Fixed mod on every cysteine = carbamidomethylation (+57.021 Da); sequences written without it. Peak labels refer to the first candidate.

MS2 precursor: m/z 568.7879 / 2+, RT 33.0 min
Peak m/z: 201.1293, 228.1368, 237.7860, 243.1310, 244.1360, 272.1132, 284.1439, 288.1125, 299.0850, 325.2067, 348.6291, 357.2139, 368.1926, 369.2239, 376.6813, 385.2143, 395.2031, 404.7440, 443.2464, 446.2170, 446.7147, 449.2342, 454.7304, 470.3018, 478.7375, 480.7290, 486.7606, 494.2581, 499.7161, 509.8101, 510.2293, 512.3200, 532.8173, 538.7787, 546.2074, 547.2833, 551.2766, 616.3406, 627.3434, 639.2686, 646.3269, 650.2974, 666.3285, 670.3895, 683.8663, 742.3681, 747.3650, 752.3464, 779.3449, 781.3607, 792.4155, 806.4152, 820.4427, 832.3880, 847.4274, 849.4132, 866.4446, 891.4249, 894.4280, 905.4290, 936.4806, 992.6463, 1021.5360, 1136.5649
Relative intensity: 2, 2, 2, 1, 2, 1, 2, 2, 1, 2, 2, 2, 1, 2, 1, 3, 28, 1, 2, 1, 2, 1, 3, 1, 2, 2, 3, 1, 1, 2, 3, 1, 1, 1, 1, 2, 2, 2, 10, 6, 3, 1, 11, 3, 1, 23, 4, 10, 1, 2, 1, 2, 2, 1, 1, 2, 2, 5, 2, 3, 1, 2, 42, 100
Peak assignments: 243.1310 internal LE, 368.1926 b3-NH3, 376.6813 y6++, 385.2143 b3, 395.2031 y3, 446.2170 y7-NH3++, 454.7304 y7++, 510.2293 y4, 627.3434 b5, 639.2686 y5, 742.3681 b6, 752.3464 y6, 891.4249 y7-NH3, 905.4290 b7, 1021.5360 y8, 1136.5649 precursor
Interpretation: DLRLEDYGR
Posterior probability: 0.99
Competing matches: -
Precursor mass error: -0.8 ppm | Matched intensity: 72% | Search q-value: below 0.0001 | Observed mass: 1135.561 Da | Residues whose order the peaks leave open: G8-R9

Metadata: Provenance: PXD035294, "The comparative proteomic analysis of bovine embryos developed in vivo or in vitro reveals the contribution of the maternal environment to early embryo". Taxonomy: Bos taurus. Experimental condition: material: pool of 4 embryos; time: 4-6 cell stage. The digestion used trypsin. Data were collected on timsTOF.